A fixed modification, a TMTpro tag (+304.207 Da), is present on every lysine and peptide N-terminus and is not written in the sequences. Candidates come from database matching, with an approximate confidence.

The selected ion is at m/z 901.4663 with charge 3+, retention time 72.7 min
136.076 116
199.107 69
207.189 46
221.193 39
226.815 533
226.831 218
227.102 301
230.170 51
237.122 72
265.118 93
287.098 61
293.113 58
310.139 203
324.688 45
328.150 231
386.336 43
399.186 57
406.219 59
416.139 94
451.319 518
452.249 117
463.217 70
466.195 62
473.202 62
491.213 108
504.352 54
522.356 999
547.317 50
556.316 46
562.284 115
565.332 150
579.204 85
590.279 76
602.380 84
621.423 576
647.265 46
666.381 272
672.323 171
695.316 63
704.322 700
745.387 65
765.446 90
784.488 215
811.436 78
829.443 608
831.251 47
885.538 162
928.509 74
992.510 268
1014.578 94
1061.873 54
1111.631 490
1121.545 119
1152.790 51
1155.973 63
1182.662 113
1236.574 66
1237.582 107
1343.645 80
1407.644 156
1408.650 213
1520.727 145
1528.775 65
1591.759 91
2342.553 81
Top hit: M(+15.99)ITYYEDNGIAPETYVAK, secure
PTMs: oxidation on M1
Molecular formula: C110[13C]14H190N22[15N]4O38S
Intensity explained: 71%
Protein: LysM domain-containing protein (Bd0063, Q6MRL4)
Position in protein: 250-267
Taxon: Bdellovibrio bacteriovorus
Observed mass: 2701.377 Da
Stretches of unproven order: N8-G9
Marked peaks:
451.319: y1+
522.356: y2+
621.423: y3+
784.488: y4+
885.538: y5+
1014.578: y6+
1111.631: y7+
556.316: y7++
1182.662: y8+
452.249: b1+
565.332: b2+
666.381: b3+
829.443: b4+
992.510: b5+
1121.545: b6+
1236.574: b7+
1407.644: b9+
1520.727: b10+
1591.759: b11+
547.317: b2-H2O+
602.380: b3-CH4SO+
765.446: b4-CH4SO+
811.436: b4-H2O+
928.509: b5-CH4SO+
1343.645: b9-CH4SO+
199.107: int(PE-CO)
227.102: int(PE)
237.122: int(TY-CO)
265.118: int(TY)
287.098: int(DNG)
293.113: int(YE)
310.139: int(PET-H2O)
328.150: int(PET)
399.186: int(APET)
416.139: int(EDNG)
491.213: int(PETY)
590.279: int(PETYV)
136.076: immonium Y
1408.650: b9+ isotope

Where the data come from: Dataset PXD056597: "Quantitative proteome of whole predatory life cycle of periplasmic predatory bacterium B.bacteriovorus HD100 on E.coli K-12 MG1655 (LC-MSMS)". The sample comes from Bdellovibrio bacteriovorus HD100. Conditions of this sample: strain: HD100 and K-12 MG1655; material: cell pellet; genotype: wild type; medium: Ca/HEPES buffer. Digestion enzyme: trypsin. Source instrument: Orbitrap Fusion Lumos.